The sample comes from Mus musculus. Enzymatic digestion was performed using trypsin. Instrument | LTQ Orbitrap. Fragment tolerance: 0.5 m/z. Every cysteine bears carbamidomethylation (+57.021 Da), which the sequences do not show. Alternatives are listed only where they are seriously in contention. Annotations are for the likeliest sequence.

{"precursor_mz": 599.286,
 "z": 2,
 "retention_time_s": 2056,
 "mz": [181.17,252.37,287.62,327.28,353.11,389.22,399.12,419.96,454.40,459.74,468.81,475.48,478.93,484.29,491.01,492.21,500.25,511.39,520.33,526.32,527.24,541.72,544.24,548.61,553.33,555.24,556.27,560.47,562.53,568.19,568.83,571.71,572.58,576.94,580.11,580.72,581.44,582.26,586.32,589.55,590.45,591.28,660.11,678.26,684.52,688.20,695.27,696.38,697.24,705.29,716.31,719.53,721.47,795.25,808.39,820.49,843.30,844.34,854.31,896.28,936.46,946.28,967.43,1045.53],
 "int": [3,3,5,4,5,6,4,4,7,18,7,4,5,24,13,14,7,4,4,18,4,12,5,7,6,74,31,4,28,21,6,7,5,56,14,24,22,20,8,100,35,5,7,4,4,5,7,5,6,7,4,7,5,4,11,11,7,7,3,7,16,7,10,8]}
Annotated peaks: 252.37 -> y2+ +VK(+6.02), 389.22 -> y3+ +H, 520.33 -> y4+ +M, 719.53 -> y6+ +QA, 820.49 -> y7+ +T, 967.43 -> y8+ +F, 484.29 -> y8++, 541.72 -> y9++ +D, 678.26 -> b6+, 1045.53 -> b9+ +MHV
First choice: DDFTQAMHVK(+6.02) - confident
Modified residues: a heavy SILAC label on K10 | Calculated monoisotopic mass: 1196.5591 Da | Share of listed intensity explained: 11% | Bond coverage: 8 of 9 | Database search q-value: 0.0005 | Protein's organism: Mus musculus | Precursor neutral mass: 1196.557 Da